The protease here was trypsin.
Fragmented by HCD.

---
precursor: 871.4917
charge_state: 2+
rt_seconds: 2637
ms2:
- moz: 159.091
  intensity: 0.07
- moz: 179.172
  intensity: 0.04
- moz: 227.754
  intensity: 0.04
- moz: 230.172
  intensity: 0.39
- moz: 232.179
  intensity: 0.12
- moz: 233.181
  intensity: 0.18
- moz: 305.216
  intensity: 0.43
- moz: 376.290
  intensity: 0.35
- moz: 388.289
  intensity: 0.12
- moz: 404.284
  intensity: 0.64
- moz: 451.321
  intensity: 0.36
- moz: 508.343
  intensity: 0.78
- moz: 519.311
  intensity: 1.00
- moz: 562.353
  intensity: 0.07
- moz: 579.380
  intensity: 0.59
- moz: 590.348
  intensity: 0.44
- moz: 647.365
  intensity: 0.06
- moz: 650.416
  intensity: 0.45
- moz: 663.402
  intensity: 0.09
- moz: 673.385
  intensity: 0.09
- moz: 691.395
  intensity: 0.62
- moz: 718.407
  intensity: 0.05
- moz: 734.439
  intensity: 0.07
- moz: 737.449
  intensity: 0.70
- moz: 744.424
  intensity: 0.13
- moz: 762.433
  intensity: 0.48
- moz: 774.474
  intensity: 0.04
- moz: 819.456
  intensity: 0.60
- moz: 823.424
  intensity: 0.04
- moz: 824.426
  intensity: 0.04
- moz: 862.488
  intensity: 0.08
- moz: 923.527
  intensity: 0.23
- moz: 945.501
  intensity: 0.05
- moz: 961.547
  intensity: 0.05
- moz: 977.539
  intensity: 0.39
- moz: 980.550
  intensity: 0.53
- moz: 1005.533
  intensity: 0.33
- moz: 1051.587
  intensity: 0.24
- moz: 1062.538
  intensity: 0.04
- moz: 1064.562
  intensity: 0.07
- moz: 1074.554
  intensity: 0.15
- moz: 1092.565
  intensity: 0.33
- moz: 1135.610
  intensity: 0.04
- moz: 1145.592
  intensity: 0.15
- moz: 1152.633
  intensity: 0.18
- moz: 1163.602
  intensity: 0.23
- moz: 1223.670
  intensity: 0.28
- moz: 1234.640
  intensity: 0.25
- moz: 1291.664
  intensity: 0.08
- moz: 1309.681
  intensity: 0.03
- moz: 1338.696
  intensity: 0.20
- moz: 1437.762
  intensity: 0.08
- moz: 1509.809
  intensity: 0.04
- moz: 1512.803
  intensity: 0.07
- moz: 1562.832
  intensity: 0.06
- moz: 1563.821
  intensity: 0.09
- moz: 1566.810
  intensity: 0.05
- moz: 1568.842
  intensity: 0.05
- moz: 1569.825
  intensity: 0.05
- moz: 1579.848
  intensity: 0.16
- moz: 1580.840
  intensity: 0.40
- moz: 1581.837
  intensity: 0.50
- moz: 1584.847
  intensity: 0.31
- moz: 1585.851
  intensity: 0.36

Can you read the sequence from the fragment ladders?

The precursor sits at m/z 871.4917 with charge 2+, so the neutral mass is 1740.969 Da.

y series, read from the C-terminus, starting from water plus a proton (19.018):
y1 451.321: +432.303 = K(+304.21)
y2 508.343: +57.022 = G
y3 579.380: +71.037 = A
y4 650.416: +71.036 = A
y5 737.449: +87.033 = S
y6 923.527: +186.078 = W
y7 980.550: +57.023 = G
y8 1051.587: +71.037 = A
y9 1152.633: +101.046 = T
y10 1223.670: +71.037 = A
y11 1338.696: +115.026 = D
Step from the final y ion to the whole peptide (MH+): 403.28 = V with the terminal +304.21

b ions in order from the N-terminus, measured from a proton (1.007):
b1 404.284: +403.277 = V with the terminal +304.21
b2 519.311: +115.027 = D
b3 590.348: +71.037 = A
b4 691.395: +101.047 = T
b5 762.433: +71.038 = A
b6 819.456: +57.023 = G
b7 1005.533: +186.077 = W
b8 1092.565: +87.032 = S
b9 1163.602: +71.037 = A
b10 1234.640: +71.038 = A
b11 1291.664: +57.024 = G
Last b ion to MH+ minus water: 432.30 = K(+304.21)

The match is [+304.2071]-VDATAGWSAAGK[+304.2071] (calculated mass 1740.966 Da).

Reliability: 0.99
Labelled peaks:
- 451.321: y1+
- 508.343: y2+
- 579.380: y3+
- 650.416: y4+
- 737.449: y5+
- 923.527: y6+
- 980.550: y7+
- 1051.587: y8+
- 1152.633: y9+
- 1223.670: y10+
- 1338.696: y11+
- 404.284: b1+
- 519.311: b2+
- 590.348: b3+
- 691.395: b4+
- 762.433: b5+
- 819.456: b6+
- 1005.533: b7+
- 1092.565: b8+
- 1163.602: b9+
- 1234.640: b10+
- 1291.664: b11+
- 1135.610: y9-NH3+
- 673.385: b4-H2O+
- 744.424: b5-H2O+
- 1074.554: b8-H2O+
- 1145.592: b9-H2O+
- 376.290: a1+
- 562.353: a3+
- 663.402: a4+
- 734.439: a5+
- 977.539: a7+
- 862.488: parent-H2O++
- 159.091: imm. W
- 305.216: tag ion